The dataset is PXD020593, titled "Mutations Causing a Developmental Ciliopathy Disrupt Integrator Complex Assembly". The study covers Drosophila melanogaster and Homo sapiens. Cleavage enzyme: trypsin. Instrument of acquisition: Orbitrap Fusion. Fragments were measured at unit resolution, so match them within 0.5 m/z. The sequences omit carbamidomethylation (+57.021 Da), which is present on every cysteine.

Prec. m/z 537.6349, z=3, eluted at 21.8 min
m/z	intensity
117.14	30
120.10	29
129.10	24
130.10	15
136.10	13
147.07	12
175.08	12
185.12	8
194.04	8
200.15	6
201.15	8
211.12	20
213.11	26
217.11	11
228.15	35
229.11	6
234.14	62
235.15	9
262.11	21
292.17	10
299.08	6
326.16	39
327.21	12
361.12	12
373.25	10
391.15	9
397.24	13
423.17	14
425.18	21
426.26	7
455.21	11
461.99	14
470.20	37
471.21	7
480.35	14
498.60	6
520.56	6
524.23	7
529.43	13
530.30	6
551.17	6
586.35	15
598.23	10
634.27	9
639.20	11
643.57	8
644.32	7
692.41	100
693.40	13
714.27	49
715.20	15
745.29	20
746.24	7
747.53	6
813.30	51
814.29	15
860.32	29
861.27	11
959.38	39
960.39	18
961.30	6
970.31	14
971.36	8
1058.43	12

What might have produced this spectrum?
VQPDLVVDFKPTPR
Est. probability: 0.99
Lower-ranked matches: none in contention

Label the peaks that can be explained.
- imm. F, 120.10
- y1, 175.08
- a2, 200.15
- b2, 228.15
- y3 or y6++, 373.25
- y10+++, 391.15
- y12+++, 461.99
- y4, 470.20
- y8++, 480.35
- y10++, 586.35
- y5, 598.23
- b6-H2O, 634.27
- y11++, 644.32
- y12++, 692.41
- y6, 745.29
- y6 13C, 746.24
- y13-H2O++, 747.53
- y7, 860.32
- y7 13C, 861.27
- y8, 959.38
- y8 13C, 960.39
- y9, 1058.43

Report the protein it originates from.
Zinc-finger protein at 72D, isoform B (Zn72D, Q86BI3, Drosophila melanogaster), residues 398 to 411.

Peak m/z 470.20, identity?
For m/z 470.20, the assignment is y4: the last 4 residues (PTPR), charge 1+.

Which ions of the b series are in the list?
b2.